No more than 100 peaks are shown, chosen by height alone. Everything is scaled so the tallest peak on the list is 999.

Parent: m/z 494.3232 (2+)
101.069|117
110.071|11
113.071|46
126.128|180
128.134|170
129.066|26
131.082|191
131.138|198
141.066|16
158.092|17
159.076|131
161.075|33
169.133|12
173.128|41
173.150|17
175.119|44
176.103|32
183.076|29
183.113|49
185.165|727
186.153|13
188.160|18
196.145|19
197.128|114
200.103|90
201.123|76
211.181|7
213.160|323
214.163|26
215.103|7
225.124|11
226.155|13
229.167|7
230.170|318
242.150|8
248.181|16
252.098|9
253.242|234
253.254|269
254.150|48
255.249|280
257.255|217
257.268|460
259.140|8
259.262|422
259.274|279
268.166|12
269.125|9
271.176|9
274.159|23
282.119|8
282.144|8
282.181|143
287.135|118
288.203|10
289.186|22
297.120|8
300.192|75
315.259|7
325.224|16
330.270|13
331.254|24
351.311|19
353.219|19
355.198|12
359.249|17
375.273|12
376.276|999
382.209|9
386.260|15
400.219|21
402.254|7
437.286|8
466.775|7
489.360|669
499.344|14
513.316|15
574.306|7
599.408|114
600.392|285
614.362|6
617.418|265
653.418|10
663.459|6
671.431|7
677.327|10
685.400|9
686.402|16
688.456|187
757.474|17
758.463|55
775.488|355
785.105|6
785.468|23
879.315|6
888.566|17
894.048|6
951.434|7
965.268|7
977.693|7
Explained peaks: 376.276 y1 +K(+229.16), 489.360 y2 +I, 617.418 y3 +Q, 688.456 y4 +A, 775.488 y5 +S, 888.566 y6 +L, 213.160 b2 +VL, 300.192 b3 +S, 359.249 y1-NH3, 599.408 y3-H2O, 600.392 y3-NH3, 671.431 y4-NH3, 757.474 y5-H2O, 758.463 y5-NH3, 282.181 b3-H2O, 353.219 b4-H2O, 185.165 a2, 131.082 int(SA-CO), 141.066 int(SA-H2O), 159.076 int(SA), 173.128 int(LS-CO), 183.113 int(LS-H2O), 200.103 int(AQ), 201.123 int(LS), 242.150 int(QI), 269.125 int(SAQ-H2O), 287.135 int(SAQ), 400.219 int(LSAQ), 101.069 immonium Q, 230.170 cleaved tag, 126.128 tag reporter, 128.134 tag reporter, 131.138 tag reporter, 214.163 b2 M+1
Suggested sequence: VLSAQIK(+229.16)
Est. probability: 99%
Mods: a TMT 6/10/11-plex tag on K7 | Chemical formula: C42[13C]4H83N10[15N]O12 | Calculated mass: 986.6327 Da | Precursor mass error: -0.9 ppm | Bonds covered: 6 of 6 | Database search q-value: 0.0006 | Measured neutral mass: 986.632 Da | Order not shown by the fragments: none

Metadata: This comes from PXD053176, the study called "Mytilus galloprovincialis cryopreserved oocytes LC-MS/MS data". The sample comes from Mytilus galloprovincialis. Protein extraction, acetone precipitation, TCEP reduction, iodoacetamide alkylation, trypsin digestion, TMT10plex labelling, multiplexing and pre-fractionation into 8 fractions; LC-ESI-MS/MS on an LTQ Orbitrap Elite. Sample conditions: material: oocytes; multiplexed conditions: seawater control, DMSO 1.5 M, ethylene glycol 1.5 M, each cryoprotectant with flash freezing or monitored slow freezing; fraction: 3. The protease here was trypsin. Note that the instrument was LTQ Orbitrap Elite.